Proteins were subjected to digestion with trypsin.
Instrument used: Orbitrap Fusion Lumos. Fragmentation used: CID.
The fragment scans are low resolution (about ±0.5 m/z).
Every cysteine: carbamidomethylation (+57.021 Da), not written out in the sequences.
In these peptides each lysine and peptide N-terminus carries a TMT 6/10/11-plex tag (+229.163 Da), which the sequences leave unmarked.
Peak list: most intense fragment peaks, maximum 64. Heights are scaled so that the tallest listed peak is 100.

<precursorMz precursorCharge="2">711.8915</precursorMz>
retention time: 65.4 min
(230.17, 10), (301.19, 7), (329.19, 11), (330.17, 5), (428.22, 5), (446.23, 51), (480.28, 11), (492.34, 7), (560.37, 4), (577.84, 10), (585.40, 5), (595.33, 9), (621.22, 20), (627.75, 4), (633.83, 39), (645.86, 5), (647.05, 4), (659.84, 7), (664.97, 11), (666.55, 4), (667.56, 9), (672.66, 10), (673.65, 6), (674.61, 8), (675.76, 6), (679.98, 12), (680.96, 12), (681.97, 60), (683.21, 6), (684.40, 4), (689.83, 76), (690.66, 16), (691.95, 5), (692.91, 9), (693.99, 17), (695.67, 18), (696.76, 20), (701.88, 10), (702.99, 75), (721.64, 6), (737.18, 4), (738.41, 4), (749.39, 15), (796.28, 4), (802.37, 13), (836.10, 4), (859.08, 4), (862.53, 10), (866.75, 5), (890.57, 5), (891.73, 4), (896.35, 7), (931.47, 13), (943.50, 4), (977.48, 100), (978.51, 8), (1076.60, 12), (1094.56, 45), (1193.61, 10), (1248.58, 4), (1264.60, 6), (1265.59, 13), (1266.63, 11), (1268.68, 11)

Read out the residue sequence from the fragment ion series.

Precursor neutral mass is 1421.768 Da (m/z 711.8915, charge state 2+).

The y ladder begins at 19.018 (water plus a proton) and is read from the C-terminus:
y 446.23: +427.21 = residues not identified by this step
y 802.37: +356.14 = residues not identified by this step
y 931.47: +129.10 = E
y 1094.56: +163.09 = Y
Whole peptide (MH+) minus the last y ion: 328.22 = V with the terminal +229.16

b series (read from the N-terminus; start 1.007, a proton):
b1 329.19: +328.18 = V with the terminal +229.16
b2 492.34: +163.15 = Y
b3 621.22: +128.88 = E
b4 749.39: +128.17 = Q
b5 862.53: +113.14 = L/I
b6 977.48: +114.95 = D
b7 1076.60: +99.12 = V
b9 1248.58: +171.98 = perhaps A + T, or D + G (order unknown)
Going from the last b ion to the whole peptide (MH+ minus water): 156.19 = R

What the steps support is VYEQLDV[171.98]R; they leave the rest open. L stands for leucine or isoleucine, which have the same mass.

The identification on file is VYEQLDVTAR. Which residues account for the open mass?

171.98 = TA (calculated 172.085)
Peptide mass: 1421.772 Da (calculated).

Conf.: secure, 99%
What each peak is: a1 301.19, b1 329.19, y4-H2O 428.22, y4 446.23, b2 492.34, b3 621.22, precursor-H2O²⁺ 702.99, b4 749.39, y7 802.37, b5 862.53, y8 931.47, b6 977.48, b6 M+1 978.51, b7 1076.60, y9 1094.56, b9 1248.58